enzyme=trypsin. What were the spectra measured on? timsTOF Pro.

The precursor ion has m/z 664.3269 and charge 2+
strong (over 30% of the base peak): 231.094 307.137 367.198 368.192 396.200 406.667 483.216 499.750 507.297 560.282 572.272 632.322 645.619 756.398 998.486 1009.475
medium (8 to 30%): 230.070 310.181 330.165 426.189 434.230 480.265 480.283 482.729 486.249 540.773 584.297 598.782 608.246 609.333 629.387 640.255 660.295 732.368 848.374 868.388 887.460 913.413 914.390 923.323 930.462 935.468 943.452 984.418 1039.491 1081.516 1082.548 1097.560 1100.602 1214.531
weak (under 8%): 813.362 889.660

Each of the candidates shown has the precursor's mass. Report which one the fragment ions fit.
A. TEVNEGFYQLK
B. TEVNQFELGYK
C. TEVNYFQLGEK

Choice B (TEVNQFELGYK). The counts of b and y ions that match are 5 for A, 12 for B and 5 for C.

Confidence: 99%
Fragment assignments:
231.09: b2+
310.18: y2+
330.17: b3+
367.20: y3+
480.28: y4+
499.75: y8++
540.77: y9-NH3++
572.27: b5+
609.33: y5+
756.40: y6+
848.37: b7+
943.45: b8-H2O+
998.49: y8+
1097.56: y9+